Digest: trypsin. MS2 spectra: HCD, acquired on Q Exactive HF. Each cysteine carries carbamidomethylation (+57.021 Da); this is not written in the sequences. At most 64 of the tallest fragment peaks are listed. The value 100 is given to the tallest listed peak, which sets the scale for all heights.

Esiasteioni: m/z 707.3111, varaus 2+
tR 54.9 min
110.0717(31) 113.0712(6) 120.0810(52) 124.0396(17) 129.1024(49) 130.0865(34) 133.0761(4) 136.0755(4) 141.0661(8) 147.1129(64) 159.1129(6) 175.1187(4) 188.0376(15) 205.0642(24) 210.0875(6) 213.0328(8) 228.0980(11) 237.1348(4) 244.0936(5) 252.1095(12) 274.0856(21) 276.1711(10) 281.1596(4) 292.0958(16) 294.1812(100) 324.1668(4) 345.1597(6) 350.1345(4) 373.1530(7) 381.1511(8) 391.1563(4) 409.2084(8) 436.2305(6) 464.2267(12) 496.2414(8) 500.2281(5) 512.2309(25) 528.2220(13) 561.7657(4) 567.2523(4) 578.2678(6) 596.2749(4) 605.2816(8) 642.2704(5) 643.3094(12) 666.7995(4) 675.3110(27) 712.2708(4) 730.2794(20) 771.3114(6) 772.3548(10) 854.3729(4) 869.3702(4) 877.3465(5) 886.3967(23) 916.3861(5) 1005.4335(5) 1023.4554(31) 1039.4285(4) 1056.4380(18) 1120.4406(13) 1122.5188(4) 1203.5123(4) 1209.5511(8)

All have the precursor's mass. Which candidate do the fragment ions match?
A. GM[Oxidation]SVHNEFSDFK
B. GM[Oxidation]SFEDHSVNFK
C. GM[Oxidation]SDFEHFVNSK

Answer: A (GM[Oxidation]SVHNEFSDFK).

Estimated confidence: confident, 99%
Explained peaks: 110.0717: Imm-H, 120.0810: Imm-F, 129.1024: y1-18, 130.0865: y1-17, 141.0661: b2-64, 147.1129: y1, 205.0642: b2, 228.0980: b3-64, 237.1348: internal VH, 244.0936: internal NE, 252.1095: internal HN, 274.0856: b3-18, 276.1711: y2-18, 292.0958: b3, 294.1812: y2, 324.1668: internal SVH, 350.1345: internal FSD, 373.1530: b4-18, 381.1511: internal HNE, 409.2084: y3, 464.2267: b5-64, 496.2414: y4, 500.2281: a5, 512.2309: y8^2, 528.2220: b5, 561.7657: y9^2, 578.2678: b6-64, 596.2749: y10-18^2, 605.2816: y10^2, 642.2704: b6, 643.3094: y5, 675.3110: parent-64^2, 771.3114: b7, 772.3548: y6, 869.3702: y7-17, 886.3967: y7, 1005.4335: y8-18, 1023.4554: y8, 1056.4380: b10-64, 1120.4406: b10, 1122.5188: y9, 1203.5123: b11-64, 1209.5511: y10